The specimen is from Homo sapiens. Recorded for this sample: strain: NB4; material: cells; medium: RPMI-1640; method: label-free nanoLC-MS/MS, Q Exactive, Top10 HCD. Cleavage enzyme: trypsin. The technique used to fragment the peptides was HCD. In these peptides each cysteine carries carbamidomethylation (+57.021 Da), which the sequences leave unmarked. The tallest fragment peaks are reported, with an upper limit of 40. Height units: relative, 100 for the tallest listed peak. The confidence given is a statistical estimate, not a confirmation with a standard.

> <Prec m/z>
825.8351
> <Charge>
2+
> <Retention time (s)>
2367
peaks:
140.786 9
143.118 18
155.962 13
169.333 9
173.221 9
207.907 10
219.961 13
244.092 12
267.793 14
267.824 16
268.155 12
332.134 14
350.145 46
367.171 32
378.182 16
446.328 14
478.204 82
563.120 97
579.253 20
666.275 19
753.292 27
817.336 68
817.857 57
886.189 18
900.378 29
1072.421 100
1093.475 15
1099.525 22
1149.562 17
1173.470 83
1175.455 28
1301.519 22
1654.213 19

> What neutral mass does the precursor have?
Using (m/z − 1.00728) × 2, the mass is 1649.656 Da.

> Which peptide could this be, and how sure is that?
(-17.03)-QTHQTGDFSCGACAK [very high, 99%]

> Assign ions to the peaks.
1072.421 y10, 1173.470 y11, 478.204 b4, 817.336 p-NH3^2, 350.145 b3, 367.171 internal THQ, 900.378 y8, 753.292 y7, 1301.519 y12, 579.253 b5, 666.275 y6, 378.182 y3, 332.134 b3-H2O

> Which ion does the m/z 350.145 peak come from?
m/z 350.145 represents b3, namely the first 3 residues (QTH), charge 1+.

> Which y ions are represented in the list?
y3, y6, y7, y8, y10, y11 and y12.

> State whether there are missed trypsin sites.
Zero.

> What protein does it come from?
Zinc finger protein 646 (ZNF646, O15015), residues 637 to 651.